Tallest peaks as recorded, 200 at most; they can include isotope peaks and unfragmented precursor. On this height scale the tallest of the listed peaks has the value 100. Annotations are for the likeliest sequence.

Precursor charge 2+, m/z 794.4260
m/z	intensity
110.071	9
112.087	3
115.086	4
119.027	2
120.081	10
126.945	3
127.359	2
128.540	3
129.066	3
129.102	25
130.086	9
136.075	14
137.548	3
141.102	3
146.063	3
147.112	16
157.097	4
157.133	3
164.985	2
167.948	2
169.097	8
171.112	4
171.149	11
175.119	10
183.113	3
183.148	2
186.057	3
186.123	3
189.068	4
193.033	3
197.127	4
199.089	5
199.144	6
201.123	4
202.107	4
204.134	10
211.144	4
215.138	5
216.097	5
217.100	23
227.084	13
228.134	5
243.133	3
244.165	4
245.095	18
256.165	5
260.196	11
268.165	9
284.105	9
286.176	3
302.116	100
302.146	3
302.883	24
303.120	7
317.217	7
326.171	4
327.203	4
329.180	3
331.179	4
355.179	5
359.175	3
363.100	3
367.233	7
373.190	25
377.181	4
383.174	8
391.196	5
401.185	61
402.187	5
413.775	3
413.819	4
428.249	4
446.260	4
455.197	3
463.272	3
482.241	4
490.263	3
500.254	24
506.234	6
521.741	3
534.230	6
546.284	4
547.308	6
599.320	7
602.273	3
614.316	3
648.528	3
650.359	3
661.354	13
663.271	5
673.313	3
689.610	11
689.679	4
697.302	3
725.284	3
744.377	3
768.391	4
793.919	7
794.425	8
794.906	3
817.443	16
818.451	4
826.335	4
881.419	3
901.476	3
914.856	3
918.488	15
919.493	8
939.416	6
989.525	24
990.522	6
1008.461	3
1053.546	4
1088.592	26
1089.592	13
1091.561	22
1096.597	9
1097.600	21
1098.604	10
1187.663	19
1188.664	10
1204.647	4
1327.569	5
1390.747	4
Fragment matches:
  147.112 y1
  204.134 y2
  317.217 y3
  446.260 y4
  547.308 y5
  661.354 y6
  817.443 y8
  918.488 y9
  989.525 y10
  1088.592 y11
  1187.663 y12
  245.095 b2
  302.116 b3
  401.185 b4
  500.254 b5
  599.320 b6
  129.102 y1-H2O
  130.086 y1-NH3
  186.123 y2-H2O
  428.249 y4-H2O
  227.084 b2-H2O
  284.105 b3-H2O
  383.174 b4-H2O
  482.241 b5-H2O
  217.100 a2
  373.190 a4
  794.425 parent++
  157.097 int(GV)
  171.112 int(VA)
  171.149 int(VV-CO)
  199.144 int(VV)
  215.138 int(EI-CO)
  216.097 int(NT)
  243.133 int(EI)
  256.165 int(GVV)
  329.180 int(VATG)
  303.120 b3 isotope
  402.187 b4 isotope
  818.451 y8 isotope
  919.493 y9 isotope
  990.522 y10 isotope
  1089.592 y11 isotope
  1188.664 y12 isotope
Candidate: [Delta:H(2)C(2)]-AM[Oxidation]GVVVATGVNTEIGK
Est. probability: 90%
Alternative assignments: none found
Explained intensity: 59%
Backbone bonds with an ion: 13 of 15
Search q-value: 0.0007
Protein: Sarcoplasmic/endoplasmic reticulum calcium ATPase 2 (Atp2a2, O55143)
Position in protein: 219-234
Species: Mus musculus

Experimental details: Organism: Mus musculus. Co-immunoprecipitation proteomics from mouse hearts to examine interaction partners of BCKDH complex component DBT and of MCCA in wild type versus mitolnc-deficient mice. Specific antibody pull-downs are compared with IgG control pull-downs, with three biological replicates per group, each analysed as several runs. Sample details: genotype: wild type; treatment: IgG control pull-down. The protein sample was treated with trypsin for digestion. How were the spectra acquired? On Q Exactive, using HCD.